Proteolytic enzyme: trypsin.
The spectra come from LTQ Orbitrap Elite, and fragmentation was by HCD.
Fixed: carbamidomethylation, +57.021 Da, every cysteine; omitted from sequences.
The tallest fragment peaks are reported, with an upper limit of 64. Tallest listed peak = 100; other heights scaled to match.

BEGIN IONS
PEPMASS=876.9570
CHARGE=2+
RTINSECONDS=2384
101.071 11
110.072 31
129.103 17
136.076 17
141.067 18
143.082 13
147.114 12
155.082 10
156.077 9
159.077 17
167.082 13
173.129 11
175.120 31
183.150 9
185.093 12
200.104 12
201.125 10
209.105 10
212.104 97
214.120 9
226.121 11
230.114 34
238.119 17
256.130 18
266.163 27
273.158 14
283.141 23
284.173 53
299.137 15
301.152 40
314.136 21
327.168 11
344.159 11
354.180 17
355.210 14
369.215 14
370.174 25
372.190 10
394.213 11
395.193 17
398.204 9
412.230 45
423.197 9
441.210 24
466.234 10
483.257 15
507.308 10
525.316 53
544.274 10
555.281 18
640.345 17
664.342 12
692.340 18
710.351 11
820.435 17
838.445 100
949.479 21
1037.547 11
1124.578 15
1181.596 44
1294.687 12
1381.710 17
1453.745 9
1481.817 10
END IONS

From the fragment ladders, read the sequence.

At charge 2+, a precursor m/z of 876.9570 gives a neutral mass of 1751.899 Da.

y series read C-terminus first; origin at water plus a proton (19.018):
y1 147.114: +128.096 = K
y2 284.173: +137.059 = H
y3 355.210: +71.037 = A
y4 412.230: +57.020 = G
y5 525.316: +113.086 = L/I
y6 640.345: +115.029 = D
y8 838.445: +198.100 = possibly P + T
y10 1037.547: +199.102 = possibly A + Q
y11 1124.578: +87.031 = S
y12 1181.596: +57.018 = G
y13 1294.687: +113.091 = L/I
y14 1381.710: +87.023 = S
Gap from the last y ion to MH+: 371.20 = an unresolved gap

Series: b; read from: N-terminus; start: a proton (1.007):
b2 159.077: +158.070 = possibly A + S, or G + T
b3 230.114: +71.037 = A
b4 301.152: +71.038 = A
b5 372.190: +71.038 = A

These steps get as far as <gap 158.070>AAASLGS<gap 199.102><gap 198.100>DLGAHK, leaving the gaps open. L = Leu or Ile.

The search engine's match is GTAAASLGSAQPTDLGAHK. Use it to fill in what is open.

158.070 Da is GT, whose residues add up to 158.069.
199.102 Da is AQ, whose residues add up to 199.096.
198.100 Da is PT, whose residues add up to 198.100.
Total: 1751.880 Da calculated, 1751.899 Da from the precursor.

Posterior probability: 99%
Annotated peaks: imm(Q) 101.071, imm(H) 110.072, y_1-H2O 129.103, b_2-H2O 141.067, internal-AA 143.082, y_1 147.114, b_2 159.077, internal-SL-CO 173.129, internal-AQ 200.104, internal-SL 201.125, internal-AH 209.105, b_3-H2O 212.104, internal-AAA 214.120, internal-QP 226.121, b_3 230.114, y_2-H2O 266.163, a_4 273.158, b_4-H2O 283.141, y_2 284.173, b_4 301.152, internal-PTD 314.136, internal-QPT 327.168, internal-GSAQ 344.159, b_5-H2O 354.180, y_3 355.210, b_5 372.190, internal-AQPT 398.204, y_4 412.230, b_6-H2O 441.210, y_5 525.316, internal-PTDLGA 555.281, y_6 640.345, y_8-H2O 820.435, y_8 838.445, y_9-NH3 949.479, y_10 1037.547, y_11 1124.578, y_12 1181.596, y_13 1294.687, y_14 1381.710